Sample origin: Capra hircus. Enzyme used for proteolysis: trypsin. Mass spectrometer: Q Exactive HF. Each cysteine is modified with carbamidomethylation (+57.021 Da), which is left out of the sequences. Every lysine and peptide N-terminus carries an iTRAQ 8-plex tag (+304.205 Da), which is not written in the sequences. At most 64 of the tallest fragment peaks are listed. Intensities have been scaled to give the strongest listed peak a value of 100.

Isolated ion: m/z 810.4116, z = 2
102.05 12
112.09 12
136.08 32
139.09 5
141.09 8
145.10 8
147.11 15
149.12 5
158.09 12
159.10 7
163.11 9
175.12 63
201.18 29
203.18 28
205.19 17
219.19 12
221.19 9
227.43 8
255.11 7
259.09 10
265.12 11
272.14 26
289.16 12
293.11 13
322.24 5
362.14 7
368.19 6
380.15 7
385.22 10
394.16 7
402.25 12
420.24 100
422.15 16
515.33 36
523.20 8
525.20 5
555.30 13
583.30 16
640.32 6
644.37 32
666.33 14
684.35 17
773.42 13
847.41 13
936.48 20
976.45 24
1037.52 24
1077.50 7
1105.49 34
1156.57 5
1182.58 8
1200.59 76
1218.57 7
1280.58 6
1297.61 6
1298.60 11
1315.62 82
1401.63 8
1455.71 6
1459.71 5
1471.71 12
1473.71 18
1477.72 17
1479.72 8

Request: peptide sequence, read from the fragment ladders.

The precursor ion at m/z 810.4116 carries charge 2+, so its neutral mass is 1618.809 Da.

In the y series, reading runs from the C-terminus and begins at water plus a proton (19.018):
y1 175.12: +156.10 = R
y2 289.16: +114.04 = N
y3 402.25: +113.09 = L/I
y4 515.33: +113.08 = L/I
y5 644.37: +129.04 = E
y6 773.42: +129.05 = E
y7 936.48: +163.06 = Y
y8 1037.52: +101.04 = T
y9 1200.59: +163.07 = Y
Interval from the last y ion to the full peptide (MH+): 419.23 = D with the terminal +304.21

The b ions, taken from the N-terminus, build up from a proton (1.007):
b1 420.24: +419.23 = D with the terminal +304.21
b2 583.30: +163.06 = Y
b3 684.35: +101.05 = T
b4 847.41: +163.06 = Y
b5 976.45: +129.04 = E
b6 1105.49: +129.04 = E
b7 1218.57: +113.08 = L/I
Between the last b ion and the whole peptide (MH+ - H2O): 383.24 = residues not identified by this step

matched_peptide = DYTYEELLNR; calculated_mass = 1618.815 Da. The masses do not tell L from I, so that choice is not read from the ladders.

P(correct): 99%
What each peak is: y_1 (175.12) | y_2 (289.16) | y_3 (402.25) | y_4 (515.33) | y_5 (644.37) | y_6 (773.42) | y_7 (936.48) | y_8 (1037.52) | y_9 (1200.59) | b_1 (420.24) | b_2 (583.30) | b_3 (684.35) | b_4 (847.41) | b_5 (976.45) | b_6 (1105.49) | b_7 (1218.57) | y_1-NH3 (158.09) | y_2-NH3 (272.14) | y_3-NH3 (385.22) | y_9-H2O (1182.58) | b_3-H2O (666.33) | a_2 (555.30) | a_6 (1077.50) | internal-EE (259.09) | internal-YT (265.12) | internal-YE (293.11) | internal-TYE (394.16) | internal-YEE (422.15) | internal-TYEE (523.20) | Imm-E (102.05) | Imm-R-NH3 (112.09) | Imm-Y (136.08)